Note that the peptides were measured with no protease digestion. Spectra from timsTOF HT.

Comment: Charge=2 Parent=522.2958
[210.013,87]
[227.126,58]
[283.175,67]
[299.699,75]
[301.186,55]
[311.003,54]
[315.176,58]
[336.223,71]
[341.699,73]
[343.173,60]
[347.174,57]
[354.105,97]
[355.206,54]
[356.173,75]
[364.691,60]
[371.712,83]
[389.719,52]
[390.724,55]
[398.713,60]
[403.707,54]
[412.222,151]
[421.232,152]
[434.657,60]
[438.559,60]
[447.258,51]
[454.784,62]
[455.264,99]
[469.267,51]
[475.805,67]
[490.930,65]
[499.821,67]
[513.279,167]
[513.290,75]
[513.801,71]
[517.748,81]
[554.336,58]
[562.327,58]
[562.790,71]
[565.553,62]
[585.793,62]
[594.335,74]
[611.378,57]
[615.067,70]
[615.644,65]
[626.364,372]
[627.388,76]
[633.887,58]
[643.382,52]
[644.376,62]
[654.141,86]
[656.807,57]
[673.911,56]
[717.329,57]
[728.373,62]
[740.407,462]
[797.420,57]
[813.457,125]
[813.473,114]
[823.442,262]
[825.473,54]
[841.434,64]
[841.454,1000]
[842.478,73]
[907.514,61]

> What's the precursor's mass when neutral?
Mass (neutral) 1042.577 Da, computed as (m/z − 1.00728) × 2.

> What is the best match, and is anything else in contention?
GERVALNTLA (firm, 99%)

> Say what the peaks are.
m/z 343.173: b3
m/z 513.279: b5
m/z 626.364: b6
m/z 740.407: b7
m/z 841.454: b8
m/z 421.232: b8(2+)
m/z 823.442: b8-18
m/z 412.222: b8-18(2+)
m/z 315.176: a3
m/z 813.457: a8
m/z 513.290: precursor-18(2+)